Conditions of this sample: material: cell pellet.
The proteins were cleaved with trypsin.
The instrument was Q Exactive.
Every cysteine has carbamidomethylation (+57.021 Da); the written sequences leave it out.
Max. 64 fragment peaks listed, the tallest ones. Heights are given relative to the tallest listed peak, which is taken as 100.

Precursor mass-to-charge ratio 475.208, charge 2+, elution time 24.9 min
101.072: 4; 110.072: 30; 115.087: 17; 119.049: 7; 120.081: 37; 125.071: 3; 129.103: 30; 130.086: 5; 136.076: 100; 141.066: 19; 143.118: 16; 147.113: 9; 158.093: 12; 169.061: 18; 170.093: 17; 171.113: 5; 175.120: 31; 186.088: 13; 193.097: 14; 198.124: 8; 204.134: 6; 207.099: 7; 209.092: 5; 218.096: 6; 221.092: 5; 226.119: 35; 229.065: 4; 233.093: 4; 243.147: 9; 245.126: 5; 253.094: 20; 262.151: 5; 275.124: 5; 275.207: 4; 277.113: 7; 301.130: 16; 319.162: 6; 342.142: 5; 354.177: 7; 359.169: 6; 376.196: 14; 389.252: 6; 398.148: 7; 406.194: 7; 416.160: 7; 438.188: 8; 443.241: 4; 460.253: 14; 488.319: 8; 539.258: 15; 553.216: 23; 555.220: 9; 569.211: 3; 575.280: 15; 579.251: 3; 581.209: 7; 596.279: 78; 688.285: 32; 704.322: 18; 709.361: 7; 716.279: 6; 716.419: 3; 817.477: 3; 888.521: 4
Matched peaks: 175.120 = y1+ +R, 460.253 = y4+ +AVD, 575.280 = y5+ +D, 704.322 = y6+ +E, 158.093 = y1-NH3+, 229.065 = b2-NH3+, 218.096 = a2+
Peptide: NMEDAVDR
Assignment confidence: probable
Chemical formula: C36H60N12O16S | Calculated monoisotopic mass: 948.3971 Da | Cleavages seen: 4 of 7 | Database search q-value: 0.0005 | Measured neutral mass: 948.401 Da | Residues the ladder does not order: N1-M2, A5-D7
Probably mixed in: YHHDYIGYNSR (3+, m/z 475.55): 262.151 = y2+, 301.130 = b2+, 376.196 = y3+, 438.188 = b3+, 539.258 = y4+, 553.216 = b4+, 596.279 = y5+, 709.361 = y6+, 716.279 = b5+